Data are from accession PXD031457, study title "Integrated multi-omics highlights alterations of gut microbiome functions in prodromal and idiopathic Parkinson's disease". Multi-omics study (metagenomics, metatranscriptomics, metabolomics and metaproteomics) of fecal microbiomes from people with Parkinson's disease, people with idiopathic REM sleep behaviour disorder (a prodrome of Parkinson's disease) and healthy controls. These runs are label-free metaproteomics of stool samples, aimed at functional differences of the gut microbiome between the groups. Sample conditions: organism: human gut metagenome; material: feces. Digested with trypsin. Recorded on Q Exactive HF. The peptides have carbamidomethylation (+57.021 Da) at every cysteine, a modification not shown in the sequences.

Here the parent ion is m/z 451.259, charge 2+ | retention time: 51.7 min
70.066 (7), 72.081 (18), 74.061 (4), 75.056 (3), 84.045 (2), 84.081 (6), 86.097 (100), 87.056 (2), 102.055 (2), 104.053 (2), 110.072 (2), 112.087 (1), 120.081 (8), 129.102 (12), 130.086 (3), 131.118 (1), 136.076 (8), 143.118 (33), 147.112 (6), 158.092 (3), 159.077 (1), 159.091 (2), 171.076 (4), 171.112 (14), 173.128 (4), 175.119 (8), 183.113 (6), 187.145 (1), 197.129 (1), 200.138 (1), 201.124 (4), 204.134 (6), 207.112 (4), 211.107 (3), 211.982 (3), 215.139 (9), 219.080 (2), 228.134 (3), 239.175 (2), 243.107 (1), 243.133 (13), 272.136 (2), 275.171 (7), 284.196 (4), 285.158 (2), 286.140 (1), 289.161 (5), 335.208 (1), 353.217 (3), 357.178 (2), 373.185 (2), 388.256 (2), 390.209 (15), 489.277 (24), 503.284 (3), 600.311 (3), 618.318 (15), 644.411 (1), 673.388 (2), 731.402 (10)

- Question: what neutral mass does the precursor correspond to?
  900.503 Da, i.e. (m/z − 1.00728) × 2.

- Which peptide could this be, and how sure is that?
  AVLEVTGGR
Chance of being right: 85%

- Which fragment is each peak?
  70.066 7 unassigned
72.081 18 immonium V
74.061 4 immonium T
75.056 3 unassigned
84.045 2 immonium E-H2O
84.081 6 unassigned
86.097 100 immonium L/I
87.056 2 unassigned
102.055 2 immonium E
104.053 2 unassigned
110.072 2 unassigned
112.087 1 immonium R-NH3
120.081 8 unassigned
129.102 12 unassigned
130.086 3 unassigned
131.118 1 unassigned
136.076 8 unassigned
143.118 33 a2
147.112 6 unassigned
158.092 3 y1-NH3
159.077 1 TG internal
159.091 2 unassigned
171.076 4 unassigned
171.112 14 b2
173.128 4 VT-CO internal
175.119 8 y1
183.113 6 VT-H2O internal
187.145 1 unassigned
197.129 1 unassigned
200.138 1 unassigned
201.124 4 VT internal
204.134 6 unassigned
207.112 4 unassigned
211.107 3 unassigned
211.982 3 unassigned
215.139 9 LE-CO internal
219.080 2 unassigned
228.134 3 unassigned
239.175 2 unassigned
243.107 1 unassigned
243.133 13 LE internal
272.136 2 y3-NH3
275.171 7 unassigned
284.196 4 b3
285.158 2 unassigned
286.140 1 unassigned
289.161 5 y3
335.208 1 unassigned
353.217 3 unassigned
357.178 2 unassigned
373.185 2 y4-NH3
388.256 2 unassigned
390.209 15 y4
489.277 24 y5
503.284 3 unassigned
600.311 3 y6-H2O
618.318 15 y6
644.411 1 unassigned
673.388 2 unassigned
731.402 10 y7

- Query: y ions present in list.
  y1, y3, y4, y5, y6 and y7.

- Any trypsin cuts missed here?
  Zero missed sites.

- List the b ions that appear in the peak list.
  b2 and b3.

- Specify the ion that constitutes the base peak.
  The ion immonium L/I gives the peak at m/z 86.097; it corresponds to the immonium ion of leucine or isoleucine.